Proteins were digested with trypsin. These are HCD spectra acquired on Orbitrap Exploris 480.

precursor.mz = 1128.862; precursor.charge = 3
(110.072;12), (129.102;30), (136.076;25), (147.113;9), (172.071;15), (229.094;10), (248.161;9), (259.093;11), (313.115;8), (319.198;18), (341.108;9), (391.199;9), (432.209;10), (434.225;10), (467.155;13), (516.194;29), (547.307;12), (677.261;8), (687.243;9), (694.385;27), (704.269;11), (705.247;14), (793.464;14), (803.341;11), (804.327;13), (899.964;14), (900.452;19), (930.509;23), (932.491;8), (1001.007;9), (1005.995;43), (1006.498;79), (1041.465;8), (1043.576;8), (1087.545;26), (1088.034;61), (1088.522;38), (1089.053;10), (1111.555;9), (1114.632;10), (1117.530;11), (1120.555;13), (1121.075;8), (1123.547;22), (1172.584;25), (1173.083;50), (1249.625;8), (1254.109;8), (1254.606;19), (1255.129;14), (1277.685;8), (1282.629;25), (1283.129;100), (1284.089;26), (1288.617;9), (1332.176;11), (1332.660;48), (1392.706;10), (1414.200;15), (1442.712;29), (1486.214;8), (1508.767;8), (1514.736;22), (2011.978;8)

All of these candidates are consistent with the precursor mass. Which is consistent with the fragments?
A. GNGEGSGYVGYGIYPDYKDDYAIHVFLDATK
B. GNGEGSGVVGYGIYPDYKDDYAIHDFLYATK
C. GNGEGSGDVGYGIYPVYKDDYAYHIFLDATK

Answer A: GNGEGSGYVGYGIYPDYKDDYAIHVFLDATK. How many b and y ions match? 20 for A, 5 for B and 9 for C.

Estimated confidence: high
Peak labels: 147.113 = y1, 248.161 = y2, 319.198 = y3, 434.225 = y4, 547.307 = y5, 694.385 = y6, 930.509 = y8, 1043.576 = y9, 1114.632 = y10, 1277.685 = y11, 1392.706 = y12, 899.964 = y15 2+, 1005.995 = y17 2+, 1087.545 = y18 2+, 1172.584 = y20 2+, 1254.109 = y21 2+, 1282.629 = y22 2+, 1332.176 = y23 2+, 172.071 = b2, 229.094 = b3, 129.102 = y1-H2O, 341.108 = b4-NH3, 704.269 = b8-H2O, 705.247 = b8-NH3, 803.341 = b9-H2O, 804.327 = b9-NH3, 391.199 = internal GYGI, 110.072 = immonium H, 136.076 = immonium Y, 1006.498 = y17 2+ isotope, 1173.083 = y20 2+ isotope, 1254.606 = y21 2+ isotope